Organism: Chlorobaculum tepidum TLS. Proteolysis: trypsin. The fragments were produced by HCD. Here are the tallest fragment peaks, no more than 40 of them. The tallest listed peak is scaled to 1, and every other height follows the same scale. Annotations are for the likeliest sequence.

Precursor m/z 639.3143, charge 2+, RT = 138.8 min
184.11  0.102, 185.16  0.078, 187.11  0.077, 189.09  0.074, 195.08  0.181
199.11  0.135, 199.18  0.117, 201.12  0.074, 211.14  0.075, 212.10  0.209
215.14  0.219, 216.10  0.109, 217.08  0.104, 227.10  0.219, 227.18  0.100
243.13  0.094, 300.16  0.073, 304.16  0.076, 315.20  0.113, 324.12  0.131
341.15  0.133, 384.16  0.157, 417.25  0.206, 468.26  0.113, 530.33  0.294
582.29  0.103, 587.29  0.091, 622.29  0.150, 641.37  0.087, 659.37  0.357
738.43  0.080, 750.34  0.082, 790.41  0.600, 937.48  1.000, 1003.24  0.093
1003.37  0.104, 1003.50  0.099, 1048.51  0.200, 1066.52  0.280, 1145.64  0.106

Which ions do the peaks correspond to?
304.16 y2 +ER | 417.25 y3 +L | 530.33 y4 +I | 659.37 y5 +E | 790.41 y6 +M | 937.48 y7 +F | 1066.52 y8 +E | 582.29 y9(2+) +P | 212.10 b2 +NP | 341.15 b3 +E | 1048.51 y8-18 | 195.08 b2-17 | 324.12 b3-17 | 184.11 a2 | 199.11 int. PE-28 | 199.18 int. IL-28 | 215.14 int. EI-28 | 227.10 int. PE | 227.18 int. IL | 243.13 int. EI

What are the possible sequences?
NPEFMEILER
Probability: 0.99

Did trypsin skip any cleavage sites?
Missed sites: 0.

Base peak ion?
m/z 937.48 is labelled y7, which refers to the last 7 residues (FMEILER), charge 1+.